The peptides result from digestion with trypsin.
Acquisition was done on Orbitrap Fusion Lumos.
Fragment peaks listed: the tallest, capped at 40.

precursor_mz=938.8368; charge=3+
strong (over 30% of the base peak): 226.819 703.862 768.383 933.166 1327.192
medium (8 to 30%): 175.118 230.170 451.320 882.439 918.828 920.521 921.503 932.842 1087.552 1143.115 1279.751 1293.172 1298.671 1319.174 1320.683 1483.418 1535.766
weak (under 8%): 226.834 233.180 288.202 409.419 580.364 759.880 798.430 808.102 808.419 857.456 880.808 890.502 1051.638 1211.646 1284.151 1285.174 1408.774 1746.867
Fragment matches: {"175.118": "y1", "1087.552": "y9", "703.862": "y11^2", "1535.766": "y12", "768.383": "y12^2", "882.439": "y14^2", "1051.638": "b4", "1279.751": "b6", "1143.115": "b14^2", "1211.646": "b15^2", "1285.174": "b16^2", "932.842": "precursor-18^3", "933.166": "precursor-17^3"}
Peptide: [TMTpro]-NK[TMTpro]AELDEYREELVSHFAR
Chance of being right: 0.90
Other candidates: none in contention
Modifications: a TMTpro tag on the N-terminus and a TMTpro tag on K2; Elemental formula: C112[13C]14H198N30[15N]4O38; Calculated mass: 2813.4957 Da; Precursor mass error: -2.5 ppm; Intensity explained: 38%; Cleavages seen: 8 of 17; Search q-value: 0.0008; Observed mass: 2813.489 Da; Order not fixed by the main ion series: N1-E4, L5-D6, Y8-R9, E10-S14